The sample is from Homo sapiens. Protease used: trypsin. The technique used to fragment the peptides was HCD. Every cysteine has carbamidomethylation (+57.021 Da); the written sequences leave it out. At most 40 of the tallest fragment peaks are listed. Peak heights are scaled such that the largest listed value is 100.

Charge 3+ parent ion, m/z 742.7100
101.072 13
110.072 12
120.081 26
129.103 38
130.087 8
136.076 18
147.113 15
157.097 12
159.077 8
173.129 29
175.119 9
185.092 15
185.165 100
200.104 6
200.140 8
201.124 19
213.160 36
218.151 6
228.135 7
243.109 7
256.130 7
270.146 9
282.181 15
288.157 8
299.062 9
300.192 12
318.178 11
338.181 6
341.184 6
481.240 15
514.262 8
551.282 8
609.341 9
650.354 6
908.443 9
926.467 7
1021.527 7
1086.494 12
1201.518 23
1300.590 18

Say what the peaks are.
185.165 = a2 | 129.103 = y1-H2O | 213.160 = b2 | 173.129 = internal-SL-CO | 1201.518 = y10 | 201.124 = internal-SL | 136.076 = immonium Y | 1300.590 = y11 | 282.181 = b3-H2O | 147.113 = y1 | 481.240 = y4 | 101.072 = immonium Q | 300.192 = b3 | 1086.494 = y9 | 318.178 = y3 | 270.146 = internal-SLS-H2O | 609.341 = y5 | 908.443 = y8-H2O | 130.087 = y1-NH3 | 200.140 = internal-NL-CO | 159.077 = internal-SA | 288.157 = internal-SLS | 228.135 = internal-NL | 926.467 = y8 | 243.109 = internal-QN | 200.104 = internal-AQ

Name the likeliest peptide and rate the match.
  LVSLSAQNLVDCSTEKYGNK, 99%

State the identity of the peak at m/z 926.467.
m/z 926.467 is assigned as y8, that is, the last 8 residues (STEKYGNK), charge 1+.

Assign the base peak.
m/z 185.165 represents a2, namely the first 2 residues (LV), charge 1+, minus CO.